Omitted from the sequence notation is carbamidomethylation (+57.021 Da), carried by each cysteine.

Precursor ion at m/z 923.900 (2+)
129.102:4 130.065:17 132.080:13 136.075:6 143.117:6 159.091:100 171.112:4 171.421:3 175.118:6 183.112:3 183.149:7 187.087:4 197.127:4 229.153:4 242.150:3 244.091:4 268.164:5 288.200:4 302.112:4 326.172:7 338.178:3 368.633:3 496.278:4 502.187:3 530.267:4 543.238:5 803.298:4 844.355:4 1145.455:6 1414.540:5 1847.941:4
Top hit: AVGDAEWDWDAESWIP
Est. probability: 0.90
Mods: none
Molecular formula: C85H111N19O28
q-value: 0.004
Protein: Uncharacterized protein (PTTT1_LOCUS34, A0A8J9RYH5)
Location: 196-211
Species: Phaeodactylum tricornutum
Precursor neutral mass: 1845.785 Da
Order taken from the database: A1-V2, G3-E6, W7-D8, W9-D10, A11-W14, I15-P16
Peak labels:
143.117,a2
159.091,immonium W
171.112,b2
229.153,y2
244.091,int(GDA)
302.112,int(WD)
543.238,b6
844.355,b8
1145.455,b10
1414.540,b13-H2O

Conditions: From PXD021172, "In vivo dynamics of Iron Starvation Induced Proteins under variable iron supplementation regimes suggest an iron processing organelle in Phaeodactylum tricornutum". The sample is from Phaeodactylum tricornutum. The protease used was trypsin. The measurements were made on Q Exactive Plus.